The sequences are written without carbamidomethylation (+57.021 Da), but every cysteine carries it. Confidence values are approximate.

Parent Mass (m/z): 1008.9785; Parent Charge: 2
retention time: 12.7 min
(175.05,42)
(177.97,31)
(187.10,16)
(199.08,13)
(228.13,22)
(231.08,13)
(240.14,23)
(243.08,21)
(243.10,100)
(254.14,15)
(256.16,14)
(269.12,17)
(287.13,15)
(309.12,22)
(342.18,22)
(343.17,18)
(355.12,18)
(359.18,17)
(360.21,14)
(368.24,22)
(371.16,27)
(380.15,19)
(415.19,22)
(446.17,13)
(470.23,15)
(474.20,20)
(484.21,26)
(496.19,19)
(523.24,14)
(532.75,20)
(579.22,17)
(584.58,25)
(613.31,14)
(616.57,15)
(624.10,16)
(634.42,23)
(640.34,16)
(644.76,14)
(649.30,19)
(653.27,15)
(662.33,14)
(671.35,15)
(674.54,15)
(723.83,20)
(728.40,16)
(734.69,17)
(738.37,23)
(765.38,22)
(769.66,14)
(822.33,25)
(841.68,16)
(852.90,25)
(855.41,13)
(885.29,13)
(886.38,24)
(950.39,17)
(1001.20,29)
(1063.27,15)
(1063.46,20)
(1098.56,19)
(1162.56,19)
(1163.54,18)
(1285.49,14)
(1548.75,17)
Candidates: {"NGAVQAGSAVVLQGGEEM(+15.99)QR": "highly likely, 90%"}
Modified residues: oxidation on M18; Calculated monoisotopic mass: 2015.9695 Da; Precursor mass error: -13.4 ppm; Backbone bonds with an ion: 7 of 19; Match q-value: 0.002; Neutral mass: 2015.942 Da
Ions assigned:
228.13  int GAV
243.10  b3
287.13  int AGSA
342.18  b4
470.23  b5
523.24  b6-H2O
738.37  b9-H2O
765.38  y15-H2O(2+)
822.33  y7
855.41  b10
886.38  y8-CH4SO
950.39  y8
1063.46  y9
1162.56  y10
1163.54  y10+i

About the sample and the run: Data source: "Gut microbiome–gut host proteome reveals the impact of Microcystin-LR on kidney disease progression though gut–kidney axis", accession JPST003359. The sample: treatment: microcystin-LR. Cleavage enzyme: trypsin.